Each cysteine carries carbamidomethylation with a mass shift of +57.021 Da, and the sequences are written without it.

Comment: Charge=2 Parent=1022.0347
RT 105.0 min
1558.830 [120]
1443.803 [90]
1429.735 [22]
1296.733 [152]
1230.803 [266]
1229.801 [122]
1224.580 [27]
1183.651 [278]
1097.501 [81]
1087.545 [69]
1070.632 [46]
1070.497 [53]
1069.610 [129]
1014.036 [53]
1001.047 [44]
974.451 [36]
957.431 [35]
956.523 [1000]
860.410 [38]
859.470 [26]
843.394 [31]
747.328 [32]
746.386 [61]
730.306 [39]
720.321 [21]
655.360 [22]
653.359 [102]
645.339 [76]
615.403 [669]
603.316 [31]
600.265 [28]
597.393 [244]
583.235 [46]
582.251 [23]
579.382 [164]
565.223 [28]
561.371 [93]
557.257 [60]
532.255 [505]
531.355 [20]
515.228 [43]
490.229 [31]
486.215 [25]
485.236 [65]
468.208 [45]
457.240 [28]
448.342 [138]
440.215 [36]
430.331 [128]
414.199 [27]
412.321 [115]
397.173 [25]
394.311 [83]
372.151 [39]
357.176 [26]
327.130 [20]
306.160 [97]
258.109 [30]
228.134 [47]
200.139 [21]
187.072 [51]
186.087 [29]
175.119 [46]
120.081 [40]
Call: GEANLDFLNIPLTIPEMR - 99%
Formula: C91H147N23O28S
Calculated mass: 2042.0507 Da
Precursor error: +2.0 ppm
Bond coverage: 15 of 17
Organism: Homo sapiens
Order not fixed by the main ion series: G1-E2, P15-E16
Fragment ions:
- immonium F, 120.08
- y1, 175.12
- int. AN, 186.09
- b2, 187.07
- int. NL-CO, 200.14
- int. NL, 228.13
- b3, 258.11
- y2, 306.16
- b4, 372.15
- int. ANLD, 414.20
- a5, 457.24
- b5-NH3, 468.21
- b5, 485.24
- int. NLDF, 490.23
- y4-NH3, 515.23
- y4, 532.26
- b6-H2O, 582.25
- b6-NH3, 583.24
- b6, 600.27
- y5, 645.34
- b7-NH3, 730.31
- y6, 746.39
- b7, 747.33
- b8-NH3, 843.39
- y7, 859.47
- b8, 860.41
- y8, 956.52
- b9-NH3, 957.43
- b9, 974.45
- y9, 1069.61
- b10, 1087.55
- y10, 1183.65
- y11, 1296.73
- y12, 1443.80
- y13, 1558.83

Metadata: Organism: Homo sapiens. Conditions of this sample: material: bladder tissue; method: LC-MS/MS, Q Exactive HF. The spectra were recorded with HCD fragmentation.